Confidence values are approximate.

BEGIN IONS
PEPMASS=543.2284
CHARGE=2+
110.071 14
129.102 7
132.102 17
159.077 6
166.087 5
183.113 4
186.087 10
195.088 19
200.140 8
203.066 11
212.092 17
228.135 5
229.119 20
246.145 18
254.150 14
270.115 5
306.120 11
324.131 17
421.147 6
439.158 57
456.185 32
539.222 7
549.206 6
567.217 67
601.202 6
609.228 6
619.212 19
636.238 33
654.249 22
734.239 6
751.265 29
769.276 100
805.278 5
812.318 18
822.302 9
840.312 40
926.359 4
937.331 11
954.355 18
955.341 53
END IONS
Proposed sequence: HGEDQSDANL [99%]
Calculated mass: 1084.4421 Da
Intensity explained: 75%
Source protein: Methylcrotonoyl-CoA carboxylase subunit alpha, mitochondrial (mccc-1, O45430)
Location: 152-161
Protein's organism: Caenorhabditis elegans
Measured neutral mass: 1084.442 Da
Fragment annotation: 132.102 y_1; 246.145 y_2; 195.088 b_2; 324.131 b_3; 439.158 b_4; 567.217 b_5; 654.249 b_6; 769.276 b_7; 840.312 b_8; 954.355 b_9; 228.135 y_2-H2O; 229.119 y_2-NH3; 306.120 b_3-H2O; 421.147 b_4-H2O; 549.206 b_5-H2O; 636.238 b_6-H2O; 751.265 b_7-H2O; 822.302 b_8-H2O; 937.331 b_9-NH3; 539.222 a_5; 812.318 a_8; 926.359 a_9; 186.087 int. AN; 203.066 int. SD; 110.071 Imm-H

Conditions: Derived from Caenorhabditis elegans. Protease for the digest: chymotrypsin.